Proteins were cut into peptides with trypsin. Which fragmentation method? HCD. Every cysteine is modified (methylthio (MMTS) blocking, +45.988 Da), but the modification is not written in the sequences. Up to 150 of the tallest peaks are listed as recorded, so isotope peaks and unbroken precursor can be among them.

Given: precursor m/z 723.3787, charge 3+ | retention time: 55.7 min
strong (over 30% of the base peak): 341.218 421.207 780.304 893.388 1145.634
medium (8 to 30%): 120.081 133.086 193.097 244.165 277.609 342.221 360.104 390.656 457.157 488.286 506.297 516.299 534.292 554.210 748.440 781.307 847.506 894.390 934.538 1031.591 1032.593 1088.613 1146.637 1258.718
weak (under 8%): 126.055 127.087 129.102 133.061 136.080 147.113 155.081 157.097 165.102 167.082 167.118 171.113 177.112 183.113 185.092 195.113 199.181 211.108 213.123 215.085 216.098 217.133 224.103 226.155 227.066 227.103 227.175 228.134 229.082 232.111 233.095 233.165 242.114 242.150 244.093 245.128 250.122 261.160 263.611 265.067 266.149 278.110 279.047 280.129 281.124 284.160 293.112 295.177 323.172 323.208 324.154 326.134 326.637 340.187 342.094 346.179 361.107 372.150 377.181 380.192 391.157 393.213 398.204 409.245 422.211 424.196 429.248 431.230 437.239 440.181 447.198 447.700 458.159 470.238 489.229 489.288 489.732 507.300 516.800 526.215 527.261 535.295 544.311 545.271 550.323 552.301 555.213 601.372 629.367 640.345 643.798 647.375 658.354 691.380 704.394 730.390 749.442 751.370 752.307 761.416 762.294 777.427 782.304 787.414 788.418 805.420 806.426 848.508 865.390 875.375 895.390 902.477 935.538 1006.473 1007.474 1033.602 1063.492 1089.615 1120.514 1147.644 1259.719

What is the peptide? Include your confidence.
VPPCAAPDLLGGPSVFIFPPK
Posterior probability: 99%

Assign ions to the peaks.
{"341.218": "y3", "1145.634": "y11", "1146.637": "y11 isotope", "488.286": "y4", "1031.591": "y9", "244.165": "y2", "748.440": "y6", "120.081": "immonium F", "342.221": "y3 isotope", "1088.613": "y10", "1032.593": "y9 isotope", "934.538": "y8", "847.506": "y7", "1258.718": "y12", "516.299": "y9²⁺", "749.442": "y6 isotope", "601.372": "y5", "1089.615": "y10 isotope", "147.113": "y1", "489.288": "y4 isotope", "1147.644": "y11 2nd isotope", "516.800": "y9²⁺ isotope", "266.149": "internal-PSV-H2O", "323.208": "y3-H2O", "935.538": "y8 isotope", "224.103": "internal-GPS-H2O", "431.230": "internal-PSVF", "848.508": "y7 isotope", "1259.719": "y12 isotope", "228.134": "internal-LGG", "129.102": "y1-H2O", "242.114": "internal-GPS", "691.380": "internal-PSVFIF", "284.160": "internal-PSV", "171.113": "y3²⁺", "544.311": "internal-PSVFI", "226.155": "y2-H2O", "1033.602": "y9 2nd isotope"}